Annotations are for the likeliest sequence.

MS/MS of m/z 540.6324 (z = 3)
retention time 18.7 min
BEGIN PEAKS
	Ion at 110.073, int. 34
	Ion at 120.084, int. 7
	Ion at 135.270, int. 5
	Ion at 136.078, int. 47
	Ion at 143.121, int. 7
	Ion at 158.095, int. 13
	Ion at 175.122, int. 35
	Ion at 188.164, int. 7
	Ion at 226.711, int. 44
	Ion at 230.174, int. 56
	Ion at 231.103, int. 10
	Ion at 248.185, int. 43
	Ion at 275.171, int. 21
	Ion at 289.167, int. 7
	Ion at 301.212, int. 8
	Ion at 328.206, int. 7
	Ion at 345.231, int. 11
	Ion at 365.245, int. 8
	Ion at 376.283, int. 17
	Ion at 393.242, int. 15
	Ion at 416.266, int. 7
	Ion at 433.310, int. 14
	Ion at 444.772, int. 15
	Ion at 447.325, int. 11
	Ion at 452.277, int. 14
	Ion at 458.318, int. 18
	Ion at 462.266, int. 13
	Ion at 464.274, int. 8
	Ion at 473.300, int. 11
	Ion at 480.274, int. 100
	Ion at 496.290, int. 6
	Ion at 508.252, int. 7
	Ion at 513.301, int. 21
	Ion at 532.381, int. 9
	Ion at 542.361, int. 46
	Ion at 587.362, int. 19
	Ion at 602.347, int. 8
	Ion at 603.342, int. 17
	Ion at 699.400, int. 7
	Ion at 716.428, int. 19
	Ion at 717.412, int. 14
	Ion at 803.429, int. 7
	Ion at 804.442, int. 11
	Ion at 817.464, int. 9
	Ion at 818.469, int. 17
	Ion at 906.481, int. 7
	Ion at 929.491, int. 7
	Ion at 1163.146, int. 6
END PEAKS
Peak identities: 480.274 is b2 | 230.174 is intact tag | 136.078 is Imm-Y | 175.122 is y1 | 587.362 is y5 | 458.318 is y4 | 393.242 is b1 | 452.277 is a2 | 462.266 is b2-H2O | 158.095 is y1-NH3 | 345.231 is y3 | 817.464 is y7 | 365.245 is a1 | 803.429 is b5 | 328.206 is y3-NH3
Top candidate: [+229.1629]-YSPPETEEIAVR
ID confidence: confident
Other contenders: none found
Modified residues: a TMT 6/10/11-plex tag on the N-terminus
Calculated mass: 1618.8405 Da
Precursor mass error: +21.5 ppm
Bonds covered: 7 of 11
Precursor neutral mass: 1618.875 Da

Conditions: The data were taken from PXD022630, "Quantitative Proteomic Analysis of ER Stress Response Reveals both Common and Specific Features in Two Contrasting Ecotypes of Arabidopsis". The sample is from Arabidopsis thaliana. Sample conditions: material: whole seedlings. Enzyme: trypsin. Precursors were fragmented using HCD; instrument: Q Exactive.